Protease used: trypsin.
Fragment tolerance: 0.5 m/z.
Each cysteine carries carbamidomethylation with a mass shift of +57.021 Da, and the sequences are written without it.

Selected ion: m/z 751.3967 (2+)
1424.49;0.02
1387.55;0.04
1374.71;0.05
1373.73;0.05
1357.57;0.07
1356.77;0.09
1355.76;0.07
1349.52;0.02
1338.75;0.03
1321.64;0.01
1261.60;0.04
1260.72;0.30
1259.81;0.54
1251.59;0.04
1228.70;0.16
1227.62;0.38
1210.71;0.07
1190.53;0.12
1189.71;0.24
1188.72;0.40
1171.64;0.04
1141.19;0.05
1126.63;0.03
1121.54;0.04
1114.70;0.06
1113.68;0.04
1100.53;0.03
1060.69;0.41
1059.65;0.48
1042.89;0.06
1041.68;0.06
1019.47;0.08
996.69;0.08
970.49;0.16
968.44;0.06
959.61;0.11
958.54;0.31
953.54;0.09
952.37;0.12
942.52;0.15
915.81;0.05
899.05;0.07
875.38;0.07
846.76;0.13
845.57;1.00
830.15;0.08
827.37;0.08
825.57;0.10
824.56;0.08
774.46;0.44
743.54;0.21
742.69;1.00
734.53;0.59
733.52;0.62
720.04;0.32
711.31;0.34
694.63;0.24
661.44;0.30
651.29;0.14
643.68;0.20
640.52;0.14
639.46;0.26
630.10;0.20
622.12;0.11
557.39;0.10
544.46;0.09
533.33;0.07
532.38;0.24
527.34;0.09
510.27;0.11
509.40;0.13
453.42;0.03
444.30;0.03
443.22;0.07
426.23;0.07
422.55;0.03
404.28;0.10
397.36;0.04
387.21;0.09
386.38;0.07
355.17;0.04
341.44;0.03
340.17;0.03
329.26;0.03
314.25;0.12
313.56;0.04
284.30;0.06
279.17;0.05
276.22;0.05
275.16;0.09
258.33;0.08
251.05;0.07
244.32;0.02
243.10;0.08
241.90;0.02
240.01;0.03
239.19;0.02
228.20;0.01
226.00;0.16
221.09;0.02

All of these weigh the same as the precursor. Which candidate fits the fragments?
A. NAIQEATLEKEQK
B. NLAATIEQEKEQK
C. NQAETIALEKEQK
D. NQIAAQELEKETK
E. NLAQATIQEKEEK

C, namely NQAETIALEKEQK.

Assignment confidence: 0.99
Labelled peaks: {"precursor-18^2": 742.69, "y7": 845.57, "y11": 1259.81, "y9": 1059.65, "y6": 774.46, "y9 M+1": 1060.69, "y10": 1188.72, "b11": 1227.62, "y8": 958.54, "y11 M+1": 1260.72, "y5": 661.44, "y4": 532.38, "y12^2": 694.63, "y10 M+1": 1189.71, "b11 M+1": 1228.70, "b9": 970.49, "b2-17": 226.00, "a9": 942.52, "y7 M+1": 846.76, "b3": 314.25, "y8 M+1": 959.61, "y3": 404.28, "y2": 275.16, "b5": 544.46, "y3-17": 387.21, "b5-17": 527.34, "b8-17": 824.56, "b2": 243.10, "y4 M+1": 533.33, "b4-17": 426.23, "b4": 443.22, "b12": 1355.76, "b11-17": 1210.71, "y9-18": 1041.68, "y10-17": 1171.64, "b12-17": 1338.75}